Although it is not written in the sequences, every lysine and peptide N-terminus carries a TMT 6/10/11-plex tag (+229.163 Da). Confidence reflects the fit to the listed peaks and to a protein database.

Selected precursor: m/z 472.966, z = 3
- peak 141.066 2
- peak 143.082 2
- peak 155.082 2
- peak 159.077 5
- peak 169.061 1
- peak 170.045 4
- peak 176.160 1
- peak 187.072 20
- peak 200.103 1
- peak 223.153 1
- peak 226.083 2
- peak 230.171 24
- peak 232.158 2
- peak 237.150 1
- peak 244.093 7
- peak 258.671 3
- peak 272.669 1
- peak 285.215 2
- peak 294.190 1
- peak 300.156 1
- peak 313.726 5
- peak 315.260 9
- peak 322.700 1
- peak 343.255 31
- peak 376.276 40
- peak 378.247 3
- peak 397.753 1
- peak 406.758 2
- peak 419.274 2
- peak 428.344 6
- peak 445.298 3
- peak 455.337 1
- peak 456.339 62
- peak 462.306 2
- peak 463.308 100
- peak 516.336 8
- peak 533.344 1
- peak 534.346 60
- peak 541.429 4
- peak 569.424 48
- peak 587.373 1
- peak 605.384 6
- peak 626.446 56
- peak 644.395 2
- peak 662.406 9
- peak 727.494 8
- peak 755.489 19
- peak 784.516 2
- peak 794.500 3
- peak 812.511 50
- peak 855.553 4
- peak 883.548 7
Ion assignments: 376.276 y1 +K; 463.308 y2 +S; 232.158 y2^2+; 534.346 y3 +A; 605.384 y4 +A; 662.406 y5 +G; 343.255 b1 +L; 456.339 b2 +L; 569.424 b3 +L; 626.446 b4 +G; 755.489 b5 +E; 812.511 b6 +G; 883.548 b7 +A; 445.298 y2-H2O; 223.153 y2-H2O^2+; 516.336 y3-H2O; 258.671 y3-H2O^2+; 587.373 y4-H2O; 294.190 y4-H2O^2+; 644.395 y5-H2O; 322.700 y5-H2O^2+; 794.500 b6-H2O; 315.260 a1; 428.344 a2; 541.429 a3; 727.494 a5; 784.516 a6; 855.553 a7; 141.066 internal AS-H2O; 143.082 internal AA; 159.077 internal AS; 169.061 internal GE-H2O; 187.072 internal GE; 200.103 internal GAA; 226.083 internal GEG-H2O; 244.093 internal GEG; 300.156 internal LGE; 230.171 whole tag
Suggested sequence: LLLGEGAASK (0.99)
Explained intensity: 96%; Backbone bonds with an ion: 9 of 9; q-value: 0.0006; From protein: Aquaporin (AQP, Q7KY01); Taxon: Drosophila melanogaster; Precursor neutral mass: 1415.876 Da; Order taken from the database: none

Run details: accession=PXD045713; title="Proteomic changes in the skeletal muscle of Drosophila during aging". This one is from Drosophila melanogaster. Sample details: run type: fraction series; strain: w1118; material: thorax (skeletal muscle), male; mixed conditions: age 1 week and 8 weeks; fraction: 7. The protease here was trypsin. The spectra come from Orbitrap Fusion, and fragmentation was by HCD.